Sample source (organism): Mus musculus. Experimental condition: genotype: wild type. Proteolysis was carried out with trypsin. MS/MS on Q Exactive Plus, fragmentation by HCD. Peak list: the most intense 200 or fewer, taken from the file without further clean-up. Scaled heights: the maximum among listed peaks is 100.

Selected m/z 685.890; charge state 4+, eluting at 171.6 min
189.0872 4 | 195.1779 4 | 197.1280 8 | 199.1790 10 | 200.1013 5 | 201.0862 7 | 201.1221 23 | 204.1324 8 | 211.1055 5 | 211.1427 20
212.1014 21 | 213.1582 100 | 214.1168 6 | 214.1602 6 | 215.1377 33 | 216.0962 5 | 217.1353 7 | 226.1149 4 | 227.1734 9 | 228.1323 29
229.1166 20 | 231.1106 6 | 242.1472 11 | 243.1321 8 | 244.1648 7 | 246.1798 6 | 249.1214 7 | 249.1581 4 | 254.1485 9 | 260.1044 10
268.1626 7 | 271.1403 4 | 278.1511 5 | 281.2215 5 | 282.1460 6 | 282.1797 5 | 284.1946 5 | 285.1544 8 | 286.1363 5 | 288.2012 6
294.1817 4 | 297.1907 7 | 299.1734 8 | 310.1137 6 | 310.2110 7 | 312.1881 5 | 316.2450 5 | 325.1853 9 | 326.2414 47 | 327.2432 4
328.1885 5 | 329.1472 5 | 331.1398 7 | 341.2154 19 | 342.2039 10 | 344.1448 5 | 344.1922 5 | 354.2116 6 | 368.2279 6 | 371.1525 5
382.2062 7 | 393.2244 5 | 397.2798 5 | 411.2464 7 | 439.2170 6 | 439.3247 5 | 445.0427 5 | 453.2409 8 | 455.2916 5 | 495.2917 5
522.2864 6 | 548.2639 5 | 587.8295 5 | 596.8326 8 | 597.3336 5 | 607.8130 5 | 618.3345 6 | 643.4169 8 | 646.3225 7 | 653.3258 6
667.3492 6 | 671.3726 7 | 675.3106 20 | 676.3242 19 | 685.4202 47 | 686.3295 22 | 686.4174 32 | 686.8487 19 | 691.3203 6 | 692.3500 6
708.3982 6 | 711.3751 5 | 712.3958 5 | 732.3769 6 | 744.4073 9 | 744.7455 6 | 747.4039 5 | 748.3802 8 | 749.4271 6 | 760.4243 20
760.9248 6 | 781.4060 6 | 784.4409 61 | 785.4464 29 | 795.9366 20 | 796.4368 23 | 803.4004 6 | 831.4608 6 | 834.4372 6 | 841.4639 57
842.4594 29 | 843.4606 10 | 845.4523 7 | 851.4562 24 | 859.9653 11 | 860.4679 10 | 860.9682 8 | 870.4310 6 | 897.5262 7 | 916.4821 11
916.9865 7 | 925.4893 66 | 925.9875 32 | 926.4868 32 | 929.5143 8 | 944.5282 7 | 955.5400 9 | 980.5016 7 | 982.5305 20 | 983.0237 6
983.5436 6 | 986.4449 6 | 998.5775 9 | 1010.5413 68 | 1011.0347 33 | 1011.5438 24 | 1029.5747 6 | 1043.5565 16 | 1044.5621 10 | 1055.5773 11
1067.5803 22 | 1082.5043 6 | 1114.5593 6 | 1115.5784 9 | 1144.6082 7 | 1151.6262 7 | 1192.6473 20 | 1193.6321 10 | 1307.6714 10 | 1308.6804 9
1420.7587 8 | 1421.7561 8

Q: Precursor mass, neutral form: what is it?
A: 2739.531 Da, which is the difference m/z − 1.00728 multiplied by 4.

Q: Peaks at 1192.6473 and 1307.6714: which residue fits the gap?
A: The spacing comes out at 115.0241. That corresponds to aspartate (D), residue mass 115.0269.

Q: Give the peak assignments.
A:
m/z 411.2464: y3+ +HVR
m/z 344.1922: y5++ +YL
m/z 784.4409: y6+ +P
m/z 897.5262: y7+ +I
m/z 998.5775: y8+ +T
m/z 1192.6473: y9+ +H[+57.0215]
m/z 596.8326: y9++
m/z 1307.6714: y10+ +D
m/z 1420.7587: y11+ +L
m/z 760.4243: y12++ +V
m/z 795.9366: y13++ +A
m/z 859.9653: y14++ +Q
m/z 925.4893: y15++ +M
m/z 1010.5413: y17++ +GI
m/z 213.1582: b2+ +LV
m/z 326.2414: b3+ +L
m/z 397.2798: b4+ +A
m/z 587.8295: y9-H2O++
m/z 851.4562: y14-NH3++
m/z 916.4821: y15-H2O++
m/z 212.1014: internal GGP
m/z 242.1472: internal LAG
m/z 268.1626: internal GPL
m/z 284.1946: internal VLA
m/z 294.1817: internal TIP-H2O
m/z 312.1881: internal TIP
m/z 325.1853: internal GGPL
m/z 331.1398: internal MQA
m/z 341.2154: internal VLAG
m/z 214.1602: b2+ 13C
m/z 327.2432: b3+ 13C
m/z 597.3336: y9++ 13C
m/z 760.9248: y12++ 13C
m/z 785.4464: y6+ 13C
m/z 796.4368: y13++ 13C
m/z 860.4679: y14++ 13C
m/z 860.9682: y14++ 13C2
m/z 916.9865: y15-H2O++ 13C
m/z 925.9875: y15++ 13C
m/z 926.4868: y15++ 13C2
m/z 1011.0347: y17++ 13C
m/z 1011.5438: y17++ 13C2
m/z 1308.6804: y10+ 13C
m/z 1421.7561: y11+ 13C

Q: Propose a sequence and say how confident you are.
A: LVLAGGPLGIMQAVLDH[+57.0215]TIPYLHVR, 0.85

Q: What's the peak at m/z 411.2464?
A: It is y3+ at m/z 411.2464: the last 3 residues (HVR), charge 1+.

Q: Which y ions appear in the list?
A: y3, y5, y6, y7, y8, y9, y10, y11, y12, y13, y14, y15 and y17.

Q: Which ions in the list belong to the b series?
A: b2, b3 and b4.

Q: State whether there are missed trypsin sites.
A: None.